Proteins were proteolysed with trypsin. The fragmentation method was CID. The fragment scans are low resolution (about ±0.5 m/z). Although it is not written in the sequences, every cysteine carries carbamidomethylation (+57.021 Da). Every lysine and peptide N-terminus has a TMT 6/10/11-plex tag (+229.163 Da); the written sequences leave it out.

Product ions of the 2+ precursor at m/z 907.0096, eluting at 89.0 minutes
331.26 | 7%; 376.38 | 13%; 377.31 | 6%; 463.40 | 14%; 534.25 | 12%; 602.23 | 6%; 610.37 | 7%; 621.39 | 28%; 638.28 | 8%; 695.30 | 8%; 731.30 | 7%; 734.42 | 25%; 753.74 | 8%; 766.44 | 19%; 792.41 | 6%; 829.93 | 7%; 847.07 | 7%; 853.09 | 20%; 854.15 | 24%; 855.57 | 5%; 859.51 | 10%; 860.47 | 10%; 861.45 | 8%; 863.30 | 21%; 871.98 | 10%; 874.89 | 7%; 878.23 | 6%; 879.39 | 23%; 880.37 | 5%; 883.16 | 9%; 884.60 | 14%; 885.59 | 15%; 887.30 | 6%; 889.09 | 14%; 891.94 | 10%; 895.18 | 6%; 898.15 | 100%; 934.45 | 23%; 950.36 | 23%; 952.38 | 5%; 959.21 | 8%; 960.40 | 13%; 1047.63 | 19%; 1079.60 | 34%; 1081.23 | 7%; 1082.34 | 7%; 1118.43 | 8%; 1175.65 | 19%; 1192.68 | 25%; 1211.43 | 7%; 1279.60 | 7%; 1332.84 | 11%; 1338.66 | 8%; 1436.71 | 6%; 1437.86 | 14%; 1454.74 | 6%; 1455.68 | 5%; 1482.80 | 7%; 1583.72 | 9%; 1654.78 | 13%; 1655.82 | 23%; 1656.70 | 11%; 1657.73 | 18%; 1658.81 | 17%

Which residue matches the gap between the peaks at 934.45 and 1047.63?
Observed 113.18, residue mass 113.08, matched to leucine or isoleucine (L/I).

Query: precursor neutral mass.
1812.005 Da, which is the difference m/z − 1.00728 multiplied by 2.

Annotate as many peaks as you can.
376.38: y1 +K
463.40: y2 +S
534.25: y3 +A
621.39: y4 +S
734.42: y5 +I
863.30: y6 +E
934.45: y7 +A
1047.63: y8 +L
1175.65: y10 +GA
1338.66: y11 +Y
1482.80: y13 +GS
331.26: b1 +T
638.28: b4 +GSY
695.30: b5 +G
766.44: b6 +A
879.39: b7 +L
950.36: b8 +A
1079.60: b9 +E
1192.68: b10 +I
1279.60: b11 +S
1437.86: b13 +AS
1332.84: b12-H2O
610.37: a4
898.15: p-H2O²⁺
880.37: b7 iso1

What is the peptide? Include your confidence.
TGSYGALAEISASK
Assignment confidence: very high